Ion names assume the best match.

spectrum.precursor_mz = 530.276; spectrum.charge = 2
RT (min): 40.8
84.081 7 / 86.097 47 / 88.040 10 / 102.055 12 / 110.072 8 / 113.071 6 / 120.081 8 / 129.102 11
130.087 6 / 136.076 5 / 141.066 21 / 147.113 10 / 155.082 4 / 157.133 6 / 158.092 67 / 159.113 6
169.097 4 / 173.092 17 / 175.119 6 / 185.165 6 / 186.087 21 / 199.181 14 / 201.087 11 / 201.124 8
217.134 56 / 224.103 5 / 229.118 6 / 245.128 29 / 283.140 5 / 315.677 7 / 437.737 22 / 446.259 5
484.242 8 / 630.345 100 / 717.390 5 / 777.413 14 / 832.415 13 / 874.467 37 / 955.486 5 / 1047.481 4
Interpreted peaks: y6 at 630.345 | a2 at 158.092 | internal PF-28 at 217.134 | Imm-L/I at 86.097 | y8 at 874.467 | internal PF at 245.128 | y8(2+) at 437.737 | b2 at 186.087 | y7 at 777.413 | Imm-E at 102.055 | y1-18 at 129.102 | y1 at 147.113 | Imm-F at 120.081 | internal PSGLE at 484.242 | Imm-K-17 at 84.081 | y6(2+) at 315.677 | y1-17 at 130.087 | b3 at 283.140 | y4 at 446.259 | internal AP at 169.097
First choice: NAPFPSGLEK
Probability: 0.99
Molecular formula: C48H74N12O15; Calculated mass: 1058.5397 Da; Backbone bonds with an ion: 5 of 9; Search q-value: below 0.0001; Species: Paracoccus denitrificans

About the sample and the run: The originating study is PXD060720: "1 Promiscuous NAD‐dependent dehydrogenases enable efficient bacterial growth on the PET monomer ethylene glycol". organism=Paracoccus denitrificans SD1. Conditions of this sample: material: cells. Proteins were proteolysed with trypsin. For these measurements the instrument was Orbitrap Exploris 480 and fragmentation was done by HCD.